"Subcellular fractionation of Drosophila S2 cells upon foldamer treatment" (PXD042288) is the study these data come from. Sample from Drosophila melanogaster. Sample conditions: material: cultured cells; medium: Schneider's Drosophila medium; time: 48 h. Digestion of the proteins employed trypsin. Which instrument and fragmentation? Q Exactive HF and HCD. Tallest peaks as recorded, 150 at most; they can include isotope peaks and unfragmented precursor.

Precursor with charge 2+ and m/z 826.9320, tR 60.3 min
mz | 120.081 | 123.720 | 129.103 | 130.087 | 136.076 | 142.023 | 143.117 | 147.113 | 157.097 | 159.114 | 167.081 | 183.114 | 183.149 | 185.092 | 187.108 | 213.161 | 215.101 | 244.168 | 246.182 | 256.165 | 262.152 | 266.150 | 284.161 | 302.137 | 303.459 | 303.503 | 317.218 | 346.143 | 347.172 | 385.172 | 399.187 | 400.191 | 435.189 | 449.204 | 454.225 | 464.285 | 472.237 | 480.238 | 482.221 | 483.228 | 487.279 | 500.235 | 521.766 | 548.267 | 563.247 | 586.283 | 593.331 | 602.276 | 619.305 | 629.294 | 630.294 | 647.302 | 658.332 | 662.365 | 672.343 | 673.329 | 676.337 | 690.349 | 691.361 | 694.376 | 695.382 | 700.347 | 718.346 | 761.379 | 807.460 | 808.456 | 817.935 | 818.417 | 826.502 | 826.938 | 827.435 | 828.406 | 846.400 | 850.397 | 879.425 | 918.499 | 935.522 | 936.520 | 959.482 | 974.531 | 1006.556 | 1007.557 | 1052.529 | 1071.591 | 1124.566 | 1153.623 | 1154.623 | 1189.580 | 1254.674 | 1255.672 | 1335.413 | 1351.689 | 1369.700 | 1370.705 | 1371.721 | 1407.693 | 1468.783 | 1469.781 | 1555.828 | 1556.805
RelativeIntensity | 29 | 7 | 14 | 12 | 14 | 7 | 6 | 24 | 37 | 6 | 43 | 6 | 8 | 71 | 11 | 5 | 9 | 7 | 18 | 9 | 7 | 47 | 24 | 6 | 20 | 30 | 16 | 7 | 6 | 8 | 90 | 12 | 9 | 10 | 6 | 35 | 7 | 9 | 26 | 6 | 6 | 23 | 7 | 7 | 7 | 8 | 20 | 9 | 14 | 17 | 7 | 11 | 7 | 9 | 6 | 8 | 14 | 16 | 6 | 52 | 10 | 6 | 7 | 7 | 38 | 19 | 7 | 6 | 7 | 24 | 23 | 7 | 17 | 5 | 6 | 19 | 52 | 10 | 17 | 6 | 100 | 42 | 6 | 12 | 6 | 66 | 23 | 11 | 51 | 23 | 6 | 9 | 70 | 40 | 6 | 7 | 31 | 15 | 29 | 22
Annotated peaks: F immonium = 120.081, y1-H2O = 129.103, y1-NH3 = 130.087, y1 = 147.113, a2 = 157.097, int SV-CO = 159.114, b2-H2O = 167.081, b2 = 185.092, int SV = 187.108, int VD = 215.101, y2 = 246.182, a3 = 256.165, b3-H2O = 266.150, b3 = 284.161, int SVD = 302.137, y3 = 317.218, int FAQ = 347.172, b4 = 399.187, b4 iso1 = 400.191, int DTFA = 435.189, int TEFA = 449.204, y4 = 464.285, a5 = 472.237, b5-H2O = 482.221, b5-H2O iso1 = 483.228, b5 = 500.235, y5 = 593.331, a6 = 619.305, b6-H2O = 629.294, b6-H2O iso1 = 630.294, b6 = 647.302, a7 = 690.349, y6 = 694.376, y6 iso1 = 695.382, b7 = 718.346, y7 = 807.460, y7 iso1 = 808.456, prec-NH3(2+) = 818.417, b8 = 846.400, y8-NH3 = 918.499, y8 = 935.522, y8 iso1 = 936.520, b9 = 959.482, y9 = 1006.556, y9 iso1 = 1007.557, y10 = 1153.623, y10 iso1 = 1154.623, b11 = 1189.580, y11 = 1254.674, y11 iso1 = 1255.672, y12-H2O = 1351.689, y12 = 1369.700, y12 iso1 = 1370.705, b13 = 1407.693, y13 = 1468.783, y13 iso1 = 1469.781
Leading candidate: PSVDTFAQITEFAVK [very strong]
Modified residues: none
Monoisotopic mass: 1651.8457 Da
Error: +2.2 ppm
Intensity explained: 77%
Backbone bonds with an ion: 13 of 14
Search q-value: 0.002
Stretches of unproven order: P1-S2